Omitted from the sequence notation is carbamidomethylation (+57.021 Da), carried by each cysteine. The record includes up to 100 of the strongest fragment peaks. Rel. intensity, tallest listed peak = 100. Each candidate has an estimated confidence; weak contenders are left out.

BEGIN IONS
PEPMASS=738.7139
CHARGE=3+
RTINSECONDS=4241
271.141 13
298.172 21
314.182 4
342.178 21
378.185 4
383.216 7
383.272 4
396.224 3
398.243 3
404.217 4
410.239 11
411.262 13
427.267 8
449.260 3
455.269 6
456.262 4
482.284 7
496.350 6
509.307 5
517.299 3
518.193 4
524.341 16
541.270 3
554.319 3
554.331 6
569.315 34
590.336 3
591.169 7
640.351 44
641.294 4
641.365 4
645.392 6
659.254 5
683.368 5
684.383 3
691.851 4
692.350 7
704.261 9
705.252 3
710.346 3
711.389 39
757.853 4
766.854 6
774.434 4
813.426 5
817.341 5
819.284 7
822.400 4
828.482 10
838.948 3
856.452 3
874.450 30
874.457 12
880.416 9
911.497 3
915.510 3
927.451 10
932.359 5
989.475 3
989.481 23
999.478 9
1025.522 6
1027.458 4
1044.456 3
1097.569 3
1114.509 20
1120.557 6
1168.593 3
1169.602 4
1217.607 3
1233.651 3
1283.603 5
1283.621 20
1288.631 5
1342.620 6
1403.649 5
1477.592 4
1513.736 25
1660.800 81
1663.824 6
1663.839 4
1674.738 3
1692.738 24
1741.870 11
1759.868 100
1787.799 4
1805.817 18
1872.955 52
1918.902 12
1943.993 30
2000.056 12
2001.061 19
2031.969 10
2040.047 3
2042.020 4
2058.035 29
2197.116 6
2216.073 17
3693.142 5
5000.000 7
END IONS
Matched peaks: y4 404.217 | y5 +L 517.299 | y6 +K 645.392 | y7 +E 774.434 | y8 +H 911.497 | y10 +AD 1097.569 | y11 +A 1168.593 | y12 +D 1283.621 | y13++ +V 691.851 | y14 +M 1513.736 | y15 +F 1660.800 | y16 +V 1759.868 | y17 +I 1872.955 | y18 +A 1943.993 | y19 +N 2058.035 | b3 +GVN 271.141 | b4 +A 342.178 | b6 +IV 554.331 | y16-H2O 1741.870 | a4 314.182 | internal VFM 378.185 | internal VNAI 398.243 | y13++ isotope 692.350 | y11 isotope 1169.602
Peptide matches:
1) GVNAIVFMVDAADHEKLDAAK - very strong
Mods: none | Elemental formula: C97H156N26O31S | Precursor mass error: +2.2 ppm | Backbone bonds with an ion: 15 of 20 | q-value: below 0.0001 | Stretches of unproven order: G1-V2, A12-D13, D18-K21

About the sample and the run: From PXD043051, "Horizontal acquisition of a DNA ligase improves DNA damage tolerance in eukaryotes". Sample origin: Adineta vaga. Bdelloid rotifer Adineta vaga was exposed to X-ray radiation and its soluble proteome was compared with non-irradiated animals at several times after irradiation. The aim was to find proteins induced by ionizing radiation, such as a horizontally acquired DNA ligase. The proteins underwent trypsin digestion. Acquisition instrument: timsTOF Pro.